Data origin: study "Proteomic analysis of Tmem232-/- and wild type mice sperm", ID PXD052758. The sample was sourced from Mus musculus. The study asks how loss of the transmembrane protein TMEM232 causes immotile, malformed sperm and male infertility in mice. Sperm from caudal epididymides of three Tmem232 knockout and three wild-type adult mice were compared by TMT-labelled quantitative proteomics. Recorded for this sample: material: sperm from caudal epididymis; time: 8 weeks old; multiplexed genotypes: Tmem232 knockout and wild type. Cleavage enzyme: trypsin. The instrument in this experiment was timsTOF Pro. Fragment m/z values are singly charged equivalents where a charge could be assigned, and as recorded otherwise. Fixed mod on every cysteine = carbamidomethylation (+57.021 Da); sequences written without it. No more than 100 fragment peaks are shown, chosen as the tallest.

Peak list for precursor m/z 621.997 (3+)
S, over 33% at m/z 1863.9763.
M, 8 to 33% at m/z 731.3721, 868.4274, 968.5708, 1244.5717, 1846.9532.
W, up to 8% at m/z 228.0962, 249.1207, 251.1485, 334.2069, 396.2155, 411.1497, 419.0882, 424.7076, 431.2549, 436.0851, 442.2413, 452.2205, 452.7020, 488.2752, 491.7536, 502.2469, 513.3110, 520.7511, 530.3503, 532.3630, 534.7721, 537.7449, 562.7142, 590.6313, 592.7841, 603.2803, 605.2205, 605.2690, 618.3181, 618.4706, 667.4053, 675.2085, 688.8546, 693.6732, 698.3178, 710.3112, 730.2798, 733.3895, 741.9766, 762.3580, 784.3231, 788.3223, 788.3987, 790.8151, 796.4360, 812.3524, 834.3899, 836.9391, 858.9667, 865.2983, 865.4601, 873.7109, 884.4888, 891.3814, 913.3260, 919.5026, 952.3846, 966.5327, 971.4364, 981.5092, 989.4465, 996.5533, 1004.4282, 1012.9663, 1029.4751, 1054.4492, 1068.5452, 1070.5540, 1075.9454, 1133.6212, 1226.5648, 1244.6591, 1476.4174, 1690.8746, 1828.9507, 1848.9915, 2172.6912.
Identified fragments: 488.2752 = y4+; 731.3721 = y6+ +NE; 868.4274 = y7+ +H; 981.5092 = y8+ +I; 1068.5452 = y9+ +S; 534.7721 = y9++; 530.3503 = b4+; 667.4053 = b5+ +H; 334.2069 = b5++; 796.4360 = b6+ +E; 442.2413 = b7++ +S; 996.5533 = b8+ +I; 1133.6212 = b9+ +H; 688.8546 = b11++ +NE; 1690.8746 = y14-NH3+; 513.3110 = b4-NH3+; 865.4601 = b7-H2O+; 836.9391 = b14-NH3++; 968.5708 = a8+; 1863.9763 = prec+
Sequences that fit:
- RLFLHESIHNEVVDR | 99%
Formula: C82H130N26O24
Intensity explained: 55%
Backbone bonds with an ion: 7 of 14
From protein: Alpha-aminoadipic semialdehyde dehydrogenase (Aldh7a1, Q9DBF1)
Position in protein: 335-349
Organism: Mus musculus
Neutral mass: 1862.969 Da
Stretches of unproven order: R1-L4, N10-E11, V12-R15